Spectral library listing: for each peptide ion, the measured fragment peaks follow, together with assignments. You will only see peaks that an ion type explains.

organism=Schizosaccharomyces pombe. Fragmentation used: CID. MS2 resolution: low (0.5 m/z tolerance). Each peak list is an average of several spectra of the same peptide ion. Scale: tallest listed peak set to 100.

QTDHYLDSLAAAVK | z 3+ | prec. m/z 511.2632
330.40 7 y7^2
388.30 26 y4
428.30 49 b7-H2O^2
437.30 7 b7^2
459.30 100 y5
460.30 14 y5+i
464.20 27 b4-H2O
471.90 22 b8-H2O^2
564.20 18 b10-NH3^2 or b10-H2O^2
572.40 22 y6
573.40 6 y6+i
599.40 18 b11-H2O^2
628.30 18 b5-NH3
635.00 17 b12-H2O^2
652.00 9 y12^2
659.40 35 y7
660.50 8 y7+i
702.60 22 y13^2
758.20 21 b6
774.40 58 y8
775.40 14 y8+i
Conf.: 99%

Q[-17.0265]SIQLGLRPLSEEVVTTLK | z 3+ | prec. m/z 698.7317
440.40 13 b4 or b8^2
462.30 8 y4
553.40 14 b5
561.50 11 y5
608.30 13 y11^2
610.30 14 b6
686.60 100 y12^2
767.60 12 b14^2
771.70 47 y14^2
789.50 6 y7
808.20 8 b15-H2O^2
816.90 11 b15^2
828.00 13 y15^2
867.70 8 b16^2
879.60 7 b8
918.10 4 b17^2
1215.70 7 y11
Conf.: 99%

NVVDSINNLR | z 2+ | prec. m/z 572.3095
186.10 13 a2
214.10 12 b2
288.30 4 y2
313.30 16 b3
402.20 5 y3
516.50 17 y4
563.60 46 precursor-H2O^2
610.30 4 b6-H2O
628.50 4 b6
629.40 5 y5
716.50 12 y6
742.50 3 b7
813.40 4 y7-H2O
831.40 50 y7
832.50 8 y7+i
856.40 4 b8
912.60 3 y8-H2O
913.60 4 y8-NH3
930.50 100 y8
931.60 15 y8+i
969.40 4 b9
Conf.: 99%

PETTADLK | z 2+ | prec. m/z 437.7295
129.10 6 y1-H2O
147.20 2 y1
199.10 7 a2
227.10 13 b2
242.20 6 y2-H2O
260.20 59 y2
328.20 4 b3
389.10 2 y7^2
429.00 45 precursor-H2O^2
500.10 2 b5
547.30 4 y5
548.20 2 y5+i
597.20 14 b6-H2O
598.20 5 b6-H2O+i
615.20 100 b6
616.20 24 b6+i
648.30 37 y6
649.40 10 y6+i
777.20 6 y7
Conf.: 99%